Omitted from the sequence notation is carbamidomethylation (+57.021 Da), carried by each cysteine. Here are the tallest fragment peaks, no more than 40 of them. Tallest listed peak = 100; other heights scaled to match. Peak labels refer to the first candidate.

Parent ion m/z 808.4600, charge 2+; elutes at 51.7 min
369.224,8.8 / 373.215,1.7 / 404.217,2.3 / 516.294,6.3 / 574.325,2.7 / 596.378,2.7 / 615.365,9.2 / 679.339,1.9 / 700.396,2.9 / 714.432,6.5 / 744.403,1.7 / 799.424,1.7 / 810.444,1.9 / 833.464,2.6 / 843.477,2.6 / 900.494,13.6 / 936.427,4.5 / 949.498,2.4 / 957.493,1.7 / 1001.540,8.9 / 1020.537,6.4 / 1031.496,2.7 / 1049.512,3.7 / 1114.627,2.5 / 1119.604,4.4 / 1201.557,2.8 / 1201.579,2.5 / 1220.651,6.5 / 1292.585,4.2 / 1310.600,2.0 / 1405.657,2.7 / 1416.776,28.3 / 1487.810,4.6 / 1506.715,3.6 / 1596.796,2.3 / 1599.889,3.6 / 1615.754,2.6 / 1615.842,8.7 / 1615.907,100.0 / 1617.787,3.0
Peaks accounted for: y4 (404.217); y6 +GL (574.325); y9 +N(deam)FI (949.498); y10 +A (1020.537); y11 +V (1119.604); y12 +T (1220.651); y14 +PV (1416.776); y15 +A (1487.810); y15++ (744.403); b6 (596.378); prec (1615.907)
Sequence: KAPVTVAN(deam)FIGLAEGK
Match confidence: 90%
Matched intensity: 57%; Observed mass: 1614.905 Da

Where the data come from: The biological source of the sample is Chryseobacterium nematophagum. Sample conditions: material: culture supernatant (secreted proteins); time: overnight culture; extract: TCA precipitation. Cleaved with trypsin. Run on timsTOF HT.